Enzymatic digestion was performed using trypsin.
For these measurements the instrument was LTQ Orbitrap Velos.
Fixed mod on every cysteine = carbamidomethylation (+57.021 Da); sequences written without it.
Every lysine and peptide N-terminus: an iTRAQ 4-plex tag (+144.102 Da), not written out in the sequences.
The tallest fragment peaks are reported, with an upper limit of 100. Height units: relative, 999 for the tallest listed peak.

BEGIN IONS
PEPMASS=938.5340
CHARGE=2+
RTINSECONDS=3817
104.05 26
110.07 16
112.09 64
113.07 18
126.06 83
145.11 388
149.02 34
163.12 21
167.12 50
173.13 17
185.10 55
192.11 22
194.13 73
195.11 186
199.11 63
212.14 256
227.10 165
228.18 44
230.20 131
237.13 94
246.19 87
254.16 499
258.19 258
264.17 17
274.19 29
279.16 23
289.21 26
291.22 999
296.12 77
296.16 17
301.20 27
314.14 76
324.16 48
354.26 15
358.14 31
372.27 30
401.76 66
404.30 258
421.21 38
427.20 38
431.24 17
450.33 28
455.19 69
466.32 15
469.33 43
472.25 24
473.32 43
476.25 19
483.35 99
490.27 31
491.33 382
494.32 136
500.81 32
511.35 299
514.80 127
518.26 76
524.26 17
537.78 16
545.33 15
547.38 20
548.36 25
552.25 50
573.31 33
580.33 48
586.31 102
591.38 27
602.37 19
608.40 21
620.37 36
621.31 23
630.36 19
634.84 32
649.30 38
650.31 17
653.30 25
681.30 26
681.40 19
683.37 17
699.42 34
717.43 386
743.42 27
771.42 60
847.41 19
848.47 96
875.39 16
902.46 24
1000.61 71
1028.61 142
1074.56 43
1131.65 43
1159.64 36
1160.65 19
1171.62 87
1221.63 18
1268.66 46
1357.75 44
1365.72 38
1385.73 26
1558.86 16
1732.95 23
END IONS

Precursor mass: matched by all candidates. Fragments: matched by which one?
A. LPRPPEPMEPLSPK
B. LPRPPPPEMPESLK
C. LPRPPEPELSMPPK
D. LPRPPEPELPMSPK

The answer is LPRPPPPEMPESLK, option B. Ion types: b and y; matched: 10 for A, 22 for B, 10 for C and 10 for D.

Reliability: 99%
What each peak is: imm(M) = 104.05, imm(R-NH3) = 112.09, cleaved tag = 145.11, int PP-CO = 167.12, int PP = 195.11, int PE-CO = 199.11, int PE = 227.10, a1 = 230.20, int PR = 254.16, b1 = 258.19, y1-NH3 = 274.19, y1 = 291.22, int PES-H2O = 296.12, int PES = 314.14, int PPE = 324.16, int PEM = 358.14, y2 = 404.30, int PPPE = 421.21, int PPEM = 455.19, y3-H2O = 473.32, a3 = 483.35, y3 = 491.33, b3-NH3 = 494.32, b3 = 511.35, b8(2+) = 514.80, int PPPPE = 518.26, y8(2+) = 537.78, int PPPEM = 552.25, b9(2+) = 580.33, y9(2+) = 586.31, b4-NH3 = 591.38, y4-H2O = 602.37, b4 = 608.40, y4 = 620.37, y10(2+) = 634.84, int PPPPEM = 649.30, int PPEMPE = 681.30, y11(2+) = 683.37, y5-H2O = 699.42, y5 = 717.43, y6 = 848.47, a8 = 1000.61, b8 = 1028.61, y8 = 1074.56, a9 = 1131.65, b9 = 1159.64, y9 = 1171.62, y10 = 1268.66, y11 = 1365.72, b11 = 1385.73